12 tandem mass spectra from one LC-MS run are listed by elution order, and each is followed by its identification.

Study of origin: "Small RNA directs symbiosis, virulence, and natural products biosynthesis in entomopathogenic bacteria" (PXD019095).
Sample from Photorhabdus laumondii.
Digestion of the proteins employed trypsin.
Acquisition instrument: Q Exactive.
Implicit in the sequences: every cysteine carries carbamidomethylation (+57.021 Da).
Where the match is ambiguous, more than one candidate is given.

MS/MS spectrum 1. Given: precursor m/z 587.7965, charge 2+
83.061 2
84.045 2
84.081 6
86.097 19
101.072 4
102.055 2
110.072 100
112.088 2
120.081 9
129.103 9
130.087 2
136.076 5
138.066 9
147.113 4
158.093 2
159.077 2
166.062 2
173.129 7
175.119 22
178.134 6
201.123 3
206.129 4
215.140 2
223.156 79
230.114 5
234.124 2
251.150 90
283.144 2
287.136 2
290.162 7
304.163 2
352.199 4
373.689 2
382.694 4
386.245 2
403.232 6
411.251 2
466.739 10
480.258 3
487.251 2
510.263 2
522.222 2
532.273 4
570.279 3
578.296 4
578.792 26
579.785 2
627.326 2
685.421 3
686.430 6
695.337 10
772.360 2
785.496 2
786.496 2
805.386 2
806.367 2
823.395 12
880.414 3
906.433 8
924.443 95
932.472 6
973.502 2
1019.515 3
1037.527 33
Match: HLTQYEVER
P(correct): 99%
Alternative assignments: none close
Labelled peaks: 110.072 Imm-H; 924.443 y7; 251.150 b2; 223.156 a2; 1037.527 y8; 578.792 prec-H2O^2; 175.119 y1; 86.097 Imm-L/I; 823.395 y6; 695.337 y5; 906.433 y7-H2O; 403.232 y3; 136.076 Imm-Y; 230.114 int(TQ); 352.199 b3; 101.072 Imm-Q; 532.273 y4; 1019.515 y8-H2O; 480.258 b4; 84.045 Imm-E-H2O; 102.055 Imm-E; 158.093 y1-NH3; 522.222 int(TQYE); 806.367 y6-NH3; 772.360 b6; 304.163 y2; 287.136 y2-NH3; 215.140 int(LT); 805.386 y6-H2O; 510.263 y8-H2O^2; 112.088 Imm-R-NH3

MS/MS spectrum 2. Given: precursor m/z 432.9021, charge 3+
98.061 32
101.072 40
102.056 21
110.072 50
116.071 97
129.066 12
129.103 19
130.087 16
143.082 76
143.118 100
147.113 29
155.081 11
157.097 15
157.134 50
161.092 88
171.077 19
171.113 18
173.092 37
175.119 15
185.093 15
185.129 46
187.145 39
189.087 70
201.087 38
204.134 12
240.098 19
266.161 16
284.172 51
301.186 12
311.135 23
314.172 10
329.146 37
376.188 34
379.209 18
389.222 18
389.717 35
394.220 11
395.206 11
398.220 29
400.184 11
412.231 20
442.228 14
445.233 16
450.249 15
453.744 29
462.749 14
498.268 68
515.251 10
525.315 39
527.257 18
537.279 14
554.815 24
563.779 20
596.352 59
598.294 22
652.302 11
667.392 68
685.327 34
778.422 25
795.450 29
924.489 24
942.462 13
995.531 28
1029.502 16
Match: STIAEQAALQHK
P(correct): 99%
Alternative assignments: none close
Labelled peaks: 161.092 a2; 143.082 int(AA); 189.087 b2; 498.268 y9^2; 667.392 y6; 596.352 y5; 284.172 y2; 157.134 int(IA-CO); 110.072 Imm-H; 185.129 int(IA); 101.072 Imm-Q; 525.315 y4; 201.087 int(AE); 329.146 int(AEQ); 173.092 int(AE-CO); 389.717 y7-NH3^2; 453.744 y8-H2O^2; 147.113 y1; 795.450 y7; 995.531 y9; 778.422 y7-NH3; 554.815 y10^2; 924.489 y8; 311.135 int(AEQ-H2O); 102.056 Imm-E; 412.231 y3; 129.103 y1-H2O; 171.077 b2-H2O; 379.209 int(LQH); 130.087 y1-NH3; 266.161 y2-H2O; 450.249 int(ALQH); 462.749 y8^2; 442.228 int(IAEQ); 395.206 y3-NH3; 394.220 y3-H2O; 400.184 int(AEQA); 314.172 int(IAE)
Likely interfering peptide: GIPSGSISAEGHGK, 3+, precursor 432.89. Ions: 171.113 b2; 204.134 y2; 398.220 y4; 527.257 y5; 598.294 y6; 685.327 y7; 942.462 y10; 1029.502 y11

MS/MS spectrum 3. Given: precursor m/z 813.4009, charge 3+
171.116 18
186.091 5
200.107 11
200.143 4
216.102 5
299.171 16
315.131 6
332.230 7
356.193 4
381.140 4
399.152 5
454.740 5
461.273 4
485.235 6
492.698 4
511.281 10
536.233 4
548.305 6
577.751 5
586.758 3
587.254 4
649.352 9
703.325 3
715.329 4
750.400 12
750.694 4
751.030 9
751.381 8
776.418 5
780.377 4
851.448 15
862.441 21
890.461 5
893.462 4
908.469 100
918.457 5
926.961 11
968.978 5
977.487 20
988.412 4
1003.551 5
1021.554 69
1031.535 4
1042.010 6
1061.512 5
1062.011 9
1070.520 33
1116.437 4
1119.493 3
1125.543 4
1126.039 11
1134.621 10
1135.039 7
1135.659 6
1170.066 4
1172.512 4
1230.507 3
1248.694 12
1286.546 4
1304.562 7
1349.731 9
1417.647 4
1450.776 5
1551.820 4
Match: VAQGETEGDTTTNIIGTTTSEGKK
P(correct): 99%
Alternative assignments: none close
Labelled peaks: 908.469 y9; 1021.554 y10; 1070.520 y21^2; 862.441 y17^2; 977.487 y19^2; 171.116 int(IG); 299.171 b3; 851.448 y8; 750.400 y7; 926.961 y18^2; 1126.039 y22-NH3^2; 200.107 int(AQ); 511.281 y10^2; 1062.011 y21-NH3^2; 1349.731 y13; 649.352 y6; 332.230 y3; 1304.562 b13; 485.235 b5; 315.131 int(QGE); 1042.010 y20^2; 548.305 y5; 1061.512 y21-H2O^2; 890.461 y9-H2O; 1450.776 y14; 1003.551 y10-H2O; 776.418 y15^2; 216.102 int(TN); 186.091 int(QG); 918.457 y18-NH3^2; 454.740 y9^2; 968.978 y19-NH3^2; 356.193 b4; 715.329 b7; 780.377 y23^3; 1125.543 y22-H2O^2; 1551.820 y15; 1286.546 b13-H2O; 1417.647 b14; 1170.066 y23^2; 461.273 y4; 1172.512 b12-H2O

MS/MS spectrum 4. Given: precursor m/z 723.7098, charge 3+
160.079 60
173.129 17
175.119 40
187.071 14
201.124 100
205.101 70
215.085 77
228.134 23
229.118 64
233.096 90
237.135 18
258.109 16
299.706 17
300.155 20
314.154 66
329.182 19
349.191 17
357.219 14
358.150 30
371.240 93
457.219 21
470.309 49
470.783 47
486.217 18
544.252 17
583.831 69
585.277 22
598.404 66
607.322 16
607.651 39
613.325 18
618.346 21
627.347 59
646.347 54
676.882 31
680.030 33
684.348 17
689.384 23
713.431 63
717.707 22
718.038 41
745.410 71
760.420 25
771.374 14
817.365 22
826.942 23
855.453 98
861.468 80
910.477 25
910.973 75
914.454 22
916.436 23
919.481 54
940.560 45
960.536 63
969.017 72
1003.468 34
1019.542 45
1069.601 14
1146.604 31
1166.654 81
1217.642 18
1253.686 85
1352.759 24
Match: MTVQGYHVSPEGGLDKVPVR
P(correct): 99%
Alternative assignments: none close
Labelled peaks: 201.124 int(TV); 855.453 y16^2; 371.240 y3; 233.096 b2; 1253.686 y12; 1166.654 y11; 215.085 b2-H2O; 910.973 y17-NH3^2; 969.017 y18^2; 745.410 y14^2; 205.101 a2; 583.831 y11^2; 598.404 y5; 314.154 b3-H2O; 713.431 y6; 627.347 y12^2; 919.481 y17^2; 646.347 y18^3; 470.309 y4; 470.783 y9^2; 1019.542 y19^2; 940.560 y9; 718.038 prec-NH3^3; 175.119 y1; 1003.468 b9; 680.030 y19^3; 676.882 y13^2; 358.150 int(GYH); 910.477 y17-H2O^2; 1352.759 y13; 916.436 b8; 228.134 int(VQ); 826.942 y15^2; 817.365 b7; 717.707 prec-H2O^3; 618.346 y12-H2O^2; 457.219 int(GYHV); 329.182 int(TVQ); 613.325 y17^3; 237.135 int(HV); 173.129 int(TV-CO); 299.706 y5^2; 357.219 y6^2; 187.071 int(EG); 1069.601 y10
Likely interfering peptide: DIADAVTAAGVEVSK, 2+, precursor 723.38. Ions: 229.118 b2; 300.155 b3; 486.217 b5; 689.384 y7; 760.420 y8; 861.468 y9; 960.536 y10; 1146.604 y12; 1217.642 y13

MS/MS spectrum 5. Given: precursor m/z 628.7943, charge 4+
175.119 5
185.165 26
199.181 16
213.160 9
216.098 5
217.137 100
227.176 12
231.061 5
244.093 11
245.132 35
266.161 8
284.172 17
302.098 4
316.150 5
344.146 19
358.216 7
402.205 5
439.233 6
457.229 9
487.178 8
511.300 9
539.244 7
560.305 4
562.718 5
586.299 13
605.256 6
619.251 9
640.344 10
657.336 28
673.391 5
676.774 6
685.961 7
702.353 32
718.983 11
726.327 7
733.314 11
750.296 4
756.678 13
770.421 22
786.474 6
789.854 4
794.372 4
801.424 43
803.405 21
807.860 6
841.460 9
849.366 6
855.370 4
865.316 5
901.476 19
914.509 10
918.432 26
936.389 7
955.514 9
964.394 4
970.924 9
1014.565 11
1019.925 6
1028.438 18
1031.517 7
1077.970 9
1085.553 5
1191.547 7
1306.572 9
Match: MLLVDSHCHLDCLDYENLHK
P(correct): 99%
Alternative assignments: none close
Labelled peaks: 217.137 a2; 245.132 b2; 918.432 y7; 185.165 int(LV-CO); 803.405 y6; 1028.438 y16^2; 284.172 y2; 199.181 int(LL-CO); 756.678 y18^3; 227.176 int(LL); 244.093 int(EN); 718.983 y17^3; 640.344 y5; 213.160 int(LV); 970.924 y15^2; 1077.970 y17^2; 511.300 y4; 1306.572 y10; 266.161 y2-H2O; 685.961 y16^3; 1031.517 y8; 358.216 b3; 1191.547 y9; 1019.925 y16-NH3^2; 402.205 y6^2; 216.098 int(EN-CO); 794.372 y19^3; 855.370 b14^2

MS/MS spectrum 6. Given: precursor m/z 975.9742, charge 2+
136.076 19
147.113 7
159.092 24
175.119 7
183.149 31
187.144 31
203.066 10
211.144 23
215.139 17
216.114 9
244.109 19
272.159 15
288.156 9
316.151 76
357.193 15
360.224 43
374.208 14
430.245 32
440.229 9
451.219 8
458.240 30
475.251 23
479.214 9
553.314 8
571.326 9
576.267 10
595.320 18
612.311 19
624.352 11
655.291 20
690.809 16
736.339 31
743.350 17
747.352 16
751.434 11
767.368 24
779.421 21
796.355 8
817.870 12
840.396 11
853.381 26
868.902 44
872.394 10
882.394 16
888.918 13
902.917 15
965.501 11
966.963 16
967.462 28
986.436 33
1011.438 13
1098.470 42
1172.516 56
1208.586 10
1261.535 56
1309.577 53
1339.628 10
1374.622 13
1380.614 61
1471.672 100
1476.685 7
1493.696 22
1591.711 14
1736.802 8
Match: TIGWIAHWNEMHDGGVK
P(correct): 90%
Alternative assignments: none close
Labelled peaks: 1380.614 y12; 1172.516 y10; 1309.577 y11; 868.902 y15^2; 360.224 y4; 986.436 y9; 430.245 a4; 187.144 a2; 458.240 b4; 967.462 prec-NH3^2; 853.381 b15^2; 159.092 Imm-W; 475.251 y5; 1493.696 y13; 779.421 b7; 655.291 y11^2; 612.311 y6; 244.109 int(GW); 215.139 b2; 743.350 y7; 747.352 y13^2; 966.963 prec-H2O^2; 690.809 y12^2; 272.159 b3; 357.193 int(IGW); 902.917 b16^2; 1591.711 b13; 751.434 a7; 624.352 b6-H2O; 840.396 y14^2; 965.501 b8; 872.394 y8; 1208.586 b10; 1339.628 b11; 571.326 b5; 440.229 b4-H2O; 216.114 int(GW-CO); 1736.802 y15; 796.355 b13^2; 553.314 b5-H2O; 1476.685 b12; 147.113 y1

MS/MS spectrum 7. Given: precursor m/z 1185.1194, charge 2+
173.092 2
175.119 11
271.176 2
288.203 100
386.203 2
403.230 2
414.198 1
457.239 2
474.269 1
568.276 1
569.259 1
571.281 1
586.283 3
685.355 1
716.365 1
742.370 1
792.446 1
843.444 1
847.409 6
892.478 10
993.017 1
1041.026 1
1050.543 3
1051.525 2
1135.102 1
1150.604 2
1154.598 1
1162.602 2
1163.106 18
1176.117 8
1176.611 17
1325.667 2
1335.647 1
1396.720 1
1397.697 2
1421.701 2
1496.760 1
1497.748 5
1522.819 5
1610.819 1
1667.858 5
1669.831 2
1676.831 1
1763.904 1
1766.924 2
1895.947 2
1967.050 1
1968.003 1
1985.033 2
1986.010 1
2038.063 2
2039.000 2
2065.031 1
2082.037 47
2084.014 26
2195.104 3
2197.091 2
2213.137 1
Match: TAVNAEVGITARPLEMQNADLR
P(correct): 99%
Alternative assignments: none close
Labelled peaks: 288.203 y2; 2082.037 b20; 1176.611 prec-NH3^2; 175.119 y1; 892.478 y16^2; 1176.117 prec-H2O^2; 847.409 y7; 1667.858 y15-NH3; 1497.748 y13-NH3; 1522.819 b15; 2195.104 b21; 586.283 b6; 1766.924 y16-NH3; 403.230 y3; 386.203 b4; 1895.947 b18; 173.092 b2; 457.239 b5; 1325.667 y11-NH3; 271.176 y2-NH3; 742.370 b8; 568.276 b6-H2O; 571.281 y5-NH3; 685.355 b7; 1041.026 y19-NH3^2; 414.198 int(VNAE); 1610.819 y14-NH3; 716.365 y6; 1763.904 b17-H2O; 474.269 y4; 1496.760 y13-H2O; 569.259 b6-NH3

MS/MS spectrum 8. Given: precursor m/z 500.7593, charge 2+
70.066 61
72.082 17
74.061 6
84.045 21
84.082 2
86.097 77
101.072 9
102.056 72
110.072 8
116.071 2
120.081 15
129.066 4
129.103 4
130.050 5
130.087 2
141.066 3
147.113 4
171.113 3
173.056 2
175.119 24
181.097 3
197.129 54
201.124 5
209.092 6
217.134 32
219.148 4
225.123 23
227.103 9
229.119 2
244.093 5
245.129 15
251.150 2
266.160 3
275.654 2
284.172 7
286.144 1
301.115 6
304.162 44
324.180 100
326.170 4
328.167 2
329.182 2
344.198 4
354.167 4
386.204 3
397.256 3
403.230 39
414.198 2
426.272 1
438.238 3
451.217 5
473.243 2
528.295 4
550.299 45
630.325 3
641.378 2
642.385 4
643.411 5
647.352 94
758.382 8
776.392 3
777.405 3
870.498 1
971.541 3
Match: [-17.0265]-QLEPFVER
P(correct): 99%
Alternative assignments: none close
Labelled peaks: 324.180 y5^2; 647.352 y5; 86.097 Imm-L/I; 102.056 Imm-E; 70.066 Imm-P; 197.129 a2; 550.299 y4; 304.162 y2; 403.230 y3; 217.134 int(PF-CO); 175.119 y1; 225.123 b2; 84.045 a1; 72.082 Imm-V; 245.129 int(PF); 120.081 Imm-F; 101.072 Imm-Q; 227.103 int(EP); 758.382 y6-H2O; 209.092 int(EP-H2O); 201.124 int(VE-CO); 451.217 b4; 354.167 b3; 344.198 int(PFV); 326.170 a3; 630.325 y5-NH3; 386.204 y3-NH3; 776.392 y6; 275.654 y4^2; 229.119 int(VE); 473.243 int(EPFV)
Likely interfering peptide: IGDQLTEVLMLHK, 3+, precursor 499.61. Ions: 147.113 y1; 171.113 b2; 284.172 y2; 286.144 b3; 397.256 y3; 414.198 b4; 528.295 y4; 641.378 y5

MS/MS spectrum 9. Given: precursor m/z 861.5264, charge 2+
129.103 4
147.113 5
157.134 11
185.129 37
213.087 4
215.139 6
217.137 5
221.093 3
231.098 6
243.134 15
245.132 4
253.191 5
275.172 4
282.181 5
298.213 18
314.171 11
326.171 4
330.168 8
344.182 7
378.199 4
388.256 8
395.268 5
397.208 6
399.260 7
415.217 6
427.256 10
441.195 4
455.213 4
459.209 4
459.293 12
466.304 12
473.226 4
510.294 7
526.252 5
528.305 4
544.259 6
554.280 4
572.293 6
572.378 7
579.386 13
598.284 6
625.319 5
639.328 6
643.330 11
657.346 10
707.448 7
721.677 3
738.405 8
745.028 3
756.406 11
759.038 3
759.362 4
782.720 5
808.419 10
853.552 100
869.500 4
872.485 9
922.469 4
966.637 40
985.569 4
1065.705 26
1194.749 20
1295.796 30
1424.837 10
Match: LALETEVIPALLALQK
P(correct): 99%
Alternative assignments: none close
Labelled peaks: 853.552 y8; 966.637 y9; 185.129 b2; 1295.796 y12; 1065.705 y10; 1194.749 y11; 298.213 b3; 243.134 int(LE); 579.386 int(PALLAL); 459.293 y4; 466.304 int(PALLA); 157.134 a2; 314.171 int(ALE); 427.256 b4; 657.346 b6; 1424.837 y13; 388.256 y3; 330.168 int(TEV); 738.405 b7-H2O; 572.378 y5; 344.182 int(LET); 399.260 a4; 510.294 b5-H2O; 231.098 int(ET); 215.139 int(LE-CO); 415.217 int(ALET); 395.268 int(IPAL); 282.181 int(IPA); 147.113 y1; 326.171 int(LET-H2O); 473.226 int(LETE); 213.087 int(ET-H2O); 275.172 y2; 459.209 int(ETEV); 129.103 y1-H2O; 869.500 b8; 528.305 b5

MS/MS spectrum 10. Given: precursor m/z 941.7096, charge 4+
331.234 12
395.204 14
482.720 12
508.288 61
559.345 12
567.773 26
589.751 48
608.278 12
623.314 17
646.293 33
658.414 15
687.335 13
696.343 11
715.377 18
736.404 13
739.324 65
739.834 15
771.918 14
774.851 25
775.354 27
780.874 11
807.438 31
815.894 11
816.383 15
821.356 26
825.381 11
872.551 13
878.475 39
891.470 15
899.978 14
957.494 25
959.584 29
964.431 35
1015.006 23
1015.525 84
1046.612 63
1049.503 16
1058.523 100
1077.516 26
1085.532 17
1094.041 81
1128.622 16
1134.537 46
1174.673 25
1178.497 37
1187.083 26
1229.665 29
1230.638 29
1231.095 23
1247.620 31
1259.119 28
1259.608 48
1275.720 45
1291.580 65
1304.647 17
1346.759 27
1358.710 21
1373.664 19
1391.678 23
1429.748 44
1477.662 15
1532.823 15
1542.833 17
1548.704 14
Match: LADGNHMPQLGLGSWASDDQQIAETIHAALDIGYR
P(correct): 99%
Alternative assignments: none close
Labelled peaks: 1058.523 y19^2; 1015.525 y9; 1094.041 y20^2; 739.324 b7; 508.288 y4; 1259.608 y23^2+i; 1134.537 b11; 1429.748 y13; 878.475 y8; 964.431 b9; 1247.620 b12; 807.438 y7; 1229.665 y11; 1259.119 y23^2; 1077.516 b10; 567.773 b11^2; 1187.083 y21^2; 957.494 y17^2; 1015.006 y18^2; 1391.678 b14; 1358.710 y12; 1373.664 b14-H2O; 715.377 y13^2; 1304.647 b13; 1085.532 y20-NH3^2; 623.314 y5; 1542.833 y14; 1128.622 y10; 816.383 b16-NH3^2; 891.470 y16-NH3^2; 771.918 y14^2; 899.978 y16^2; 395.204 y3; 687.335 b14-H2O^2; 736.404 y6; 482.720 b9^2; 608.278 b6; 815.894 b16-H2O^2; 780.874 b15-NH3^2; 696.343 b14^2

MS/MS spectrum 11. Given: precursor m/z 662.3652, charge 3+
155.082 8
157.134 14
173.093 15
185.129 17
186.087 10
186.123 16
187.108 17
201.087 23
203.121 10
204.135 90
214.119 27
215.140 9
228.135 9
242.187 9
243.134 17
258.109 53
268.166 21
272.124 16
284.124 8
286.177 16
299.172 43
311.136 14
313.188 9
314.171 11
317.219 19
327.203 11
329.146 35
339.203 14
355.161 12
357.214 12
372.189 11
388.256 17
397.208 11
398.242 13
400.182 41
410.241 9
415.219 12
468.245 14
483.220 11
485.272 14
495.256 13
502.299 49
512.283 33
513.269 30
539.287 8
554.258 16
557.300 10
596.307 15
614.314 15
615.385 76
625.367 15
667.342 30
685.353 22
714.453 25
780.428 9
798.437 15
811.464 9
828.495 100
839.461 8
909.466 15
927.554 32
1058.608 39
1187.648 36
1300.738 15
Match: GAEAALTALEMVNVINAIKG
P(correct): 99%
Alternative assignments: none close
Labelled peaks: 828.495 y8; 204.135 y2; 615.385 y6; 258.109 b3; 502.299 y5; 299.172 int(INA); 400.182 b5; 1058.608 y10; 1187.648 y11; 329.146 b4; 513.269 b6; 667.342 b8-H2O; 214.119 int(VN); 714.453 y7; 201.087 int(AE); 685.353 b8; 268.166 int(ALT-H2O); 317.219 y3; 243.134 int(LE); 187.108 y2-NH3; 185.129 int(AL); 388.256 y4; 286.177 int(ALT); 186.123 y2-H2O; 272.124 int(AEA); 909.466 b10-H2O; 1300.738 y12; 798.437 b9; 173.093 int(TA); 596.307 b7-H2O; 614.314 b7; 157.134 int(AL-CO); 311.136 b4-H2O; 485.272 y5-NH3; 495.256 b6-H2O; 398.242 int(VINA); 357.214 int(AALT); 415.219 int(TALE); 327.203 int(NVI); 372.189 a5; 314.171 int(ALE); 186.087 int(NA); 313.188 int(VNV); 228.135 int(IN); 242.187 int(IK); 780.428 b9-H2O; 215.140 int(LT); 811.464 y8-NH3; 155.082 int(TA-H2O)

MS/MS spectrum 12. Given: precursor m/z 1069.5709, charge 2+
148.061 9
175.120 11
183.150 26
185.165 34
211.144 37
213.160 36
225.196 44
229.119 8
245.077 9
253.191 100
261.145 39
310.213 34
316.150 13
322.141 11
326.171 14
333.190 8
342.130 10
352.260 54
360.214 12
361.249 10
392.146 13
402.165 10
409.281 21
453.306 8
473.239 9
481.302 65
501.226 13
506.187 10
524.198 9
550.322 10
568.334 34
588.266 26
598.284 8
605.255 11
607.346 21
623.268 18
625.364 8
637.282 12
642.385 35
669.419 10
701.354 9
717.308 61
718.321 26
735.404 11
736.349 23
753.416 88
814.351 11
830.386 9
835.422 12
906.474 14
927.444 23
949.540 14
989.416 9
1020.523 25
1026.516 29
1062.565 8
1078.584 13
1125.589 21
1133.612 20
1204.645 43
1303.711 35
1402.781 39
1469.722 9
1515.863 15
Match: VSDTGYIVVALNDTTEVTIK
P(correct): 90%
Alternative assignments: none close
Labelled peaks: 1204.645 y11; 1402.781 y13; 1303.711 y12; 1020.523 y9; 736.349 b7; 1133.612 y10; 623.268 b6; 1515.863 y14; 906.474 y8; 835.422 b8; 605.255 b6-H2O; 322.141 int(TGY); 361.249 y3